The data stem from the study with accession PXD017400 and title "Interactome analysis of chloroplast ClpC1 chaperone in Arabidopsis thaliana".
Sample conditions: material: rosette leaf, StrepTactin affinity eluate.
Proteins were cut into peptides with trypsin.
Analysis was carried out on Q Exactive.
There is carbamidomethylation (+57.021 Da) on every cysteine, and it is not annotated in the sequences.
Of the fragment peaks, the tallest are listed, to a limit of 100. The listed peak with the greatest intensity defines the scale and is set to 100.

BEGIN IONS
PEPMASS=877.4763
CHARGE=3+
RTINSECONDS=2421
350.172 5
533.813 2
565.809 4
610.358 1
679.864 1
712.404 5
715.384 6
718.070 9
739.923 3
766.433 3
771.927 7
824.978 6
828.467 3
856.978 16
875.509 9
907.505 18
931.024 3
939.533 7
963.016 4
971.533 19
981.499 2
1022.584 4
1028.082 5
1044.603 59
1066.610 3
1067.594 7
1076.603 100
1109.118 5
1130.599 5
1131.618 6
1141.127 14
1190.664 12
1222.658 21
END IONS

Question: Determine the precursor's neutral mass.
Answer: Using (m/z − 1.00728) × 3, the mass is 2629.407 Da.

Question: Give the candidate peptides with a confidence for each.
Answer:
1. SVYEPLQTGLIAIDSM[+15.9949]IPIGRGQR (confident, 99%)

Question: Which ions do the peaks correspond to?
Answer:
m/z 350.17: b3
m/z 533.81: y10-CH4SO^2+
m/z 565.81: y10^2+
m/z 610.36: internal PLQTGL
m/z 679.86: y12^2+
m/z 715.38: y13^2+
m/z 739.92: y14-CH4SO^2+
m/z 766.43: y7-NH3
m/z 771.93: y14^2+
m/z 824.98: y16-CH4SO^2+
m/z 828.47: y15^2+
m/z 856.98: y16^2+
m/z 875.51: y17-CH4SO^2+
m/z 907.51: y17^2+
m/z 939.53: y18-CH4SO^2+
m/z 963.02: y18-NH3^2+
m/z 971.53: y18^2+
m/z 1028.08: y19^2+
m/z 1044.60: y20-CH4SO^2+
m/z 1066.61: y10-CH4SO
m/z 1067.59: y20-H2O^2+
m/z 1076.60: y20^2+
m/z 1109.12: y21-CH4SO^2+
m/z 1130.60: y10
m/z 1141.13: y21^2+
m/z 1190.66: y22-CH4SO^2+
m/z 1222.66: y22^2+

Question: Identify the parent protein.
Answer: ATP synthase subunit alpha, chloroplastic (atpA, P56757), residues 142 to 165.

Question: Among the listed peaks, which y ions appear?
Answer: y10, y12, y13, y14, y15, y16, y17, y18, y19, y20, y21 and y22.